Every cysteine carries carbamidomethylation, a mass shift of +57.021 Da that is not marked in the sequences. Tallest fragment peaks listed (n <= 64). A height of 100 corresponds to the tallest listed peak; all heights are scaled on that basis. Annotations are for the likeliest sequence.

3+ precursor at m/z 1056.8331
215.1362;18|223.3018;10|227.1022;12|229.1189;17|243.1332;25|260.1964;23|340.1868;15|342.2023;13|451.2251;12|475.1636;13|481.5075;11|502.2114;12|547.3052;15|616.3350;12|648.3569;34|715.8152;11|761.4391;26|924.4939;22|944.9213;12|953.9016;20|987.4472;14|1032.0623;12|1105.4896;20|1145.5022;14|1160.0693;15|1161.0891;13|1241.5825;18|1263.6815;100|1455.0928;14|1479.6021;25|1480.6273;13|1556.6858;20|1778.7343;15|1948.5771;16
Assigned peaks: 260.1964 y(2) +LK | 547.3052 y(5) +ATD | 648.3569 y(6) +T | 761.4391 y(7) +L | 924.4939 y(8) +Y | 1263.6815 y(11) +PEI | 1160.0693 y(20)²⁺ | 1241.5825 y(21)²⁺ +Y | 243.1332 b(2) +IE | 987.4472 b(8) | 1145.5022 b(10) +GT | 215.1362 a(2) | 227.1022 internal PE | 229.1189 internal EV | 340.1868 internal PEI | 475.1636 internal ESEE | 502.2114 internal EEDK | 616.3350 internal PEIYL
Top candidate: IESEEVYHGTMEEDKQPEIYLTATDLK, 0.90
Modifications: none | Molecular formula: C138H214N32O51S | Theoretical neutral mass: 3167.4856 Da | Bonds covered: 11 of 26 | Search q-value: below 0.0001 | Species: Homo sapiens | Residues whose order the peaks leave open: I1-E2, S3-V6, G9-T10, M11-Q16, P17-I19, A23-D25, L26-K27

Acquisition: The sample is from Homo sapiens. The sample: material: retinal pigment epithelium, organelle-enriched fraction; clinical group: early AMD (Minnesota Grading System stage 2). Protease: trypsin. What were the spectra measured on? Orbitrap Fusion Lumos.